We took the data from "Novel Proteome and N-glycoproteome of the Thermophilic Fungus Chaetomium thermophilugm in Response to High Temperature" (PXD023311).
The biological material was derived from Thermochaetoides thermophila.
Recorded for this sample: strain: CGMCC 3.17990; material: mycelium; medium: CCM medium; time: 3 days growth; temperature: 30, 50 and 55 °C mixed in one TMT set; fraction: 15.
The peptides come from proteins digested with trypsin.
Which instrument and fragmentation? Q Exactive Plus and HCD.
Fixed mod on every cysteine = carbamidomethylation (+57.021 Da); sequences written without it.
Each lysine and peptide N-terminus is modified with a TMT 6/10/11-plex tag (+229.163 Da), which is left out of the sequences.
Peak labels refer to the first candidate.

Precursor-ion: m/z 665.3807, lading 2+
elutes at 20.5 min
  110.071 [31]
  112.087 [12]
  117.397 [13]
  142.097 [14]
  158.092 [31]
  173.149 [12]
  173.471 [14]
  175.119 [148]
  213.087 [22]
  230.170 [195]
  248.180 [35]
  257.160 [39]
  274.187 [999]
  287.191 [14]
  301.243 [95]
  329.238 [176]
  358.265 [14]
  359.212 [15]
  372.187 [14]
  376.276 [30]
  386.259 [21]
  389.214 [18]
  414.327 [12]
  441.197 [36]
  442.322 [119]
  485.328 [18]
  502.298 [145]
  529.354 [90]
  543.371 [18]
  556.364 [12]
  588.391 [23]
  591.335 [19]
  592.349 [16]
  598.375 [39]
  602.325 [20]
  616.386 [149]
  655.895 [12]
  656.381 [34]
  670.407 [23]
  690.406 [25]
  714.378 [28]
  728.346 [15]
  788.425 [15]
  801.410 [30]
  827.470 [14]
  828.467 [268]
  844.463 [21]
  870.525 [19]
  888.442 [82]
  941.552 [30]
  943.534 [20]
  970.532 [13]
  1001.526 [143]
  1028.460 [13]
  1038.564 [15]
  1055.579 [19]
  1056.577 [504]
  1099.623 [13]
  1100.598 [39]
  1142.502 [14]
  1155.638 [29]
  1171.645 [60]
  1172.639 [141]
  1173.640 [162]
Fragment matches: Imm-R-NH3 (112.087), y1-NH3 (158.092), y1 (175.119), internal PD (213.087), tag ion (230.170), y2-NH3 (257.160), y2 (274.187), a1 (301.243), b1 (329.238), y3-NH3 (372.187), y3 (389.214), a2 (414.327), internal PDID (441.197), b2 (442.322), y4 (502.298), b3 (529.354), a4 (588.391), b4-H2O (598.375), b4 (616.386), parent-H2O^2 (656.381), y6 (714.378), y7 (801.410), b6 (828.467), y8 (888.442), b7 (941.552), y9 (1001.526), b8-H2O (1038.564), b8 (1056.577), b9 (1155.638)
Ranking:
#1 VLSSPDIDVR	99%
Modifications: only the fixed ones | Molecular formula: C55[13C]4H101N14[15N]O19 | Theoretical neutral mass: 1328.7503 Da | Mass error: -2.6 ppm | Backbone bonds with an ion: 8 of 9 | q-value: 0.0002 | Taxon: Chaetomium thermophilum | Neutral mass: 1328.747 Da
Likely also present: M[+15.9949]TIVLTGQDSVVEQAR/3 at m/z 664.69, with b3 (591.335), y5 (602.325), b4 (690.406), y7 (788.425)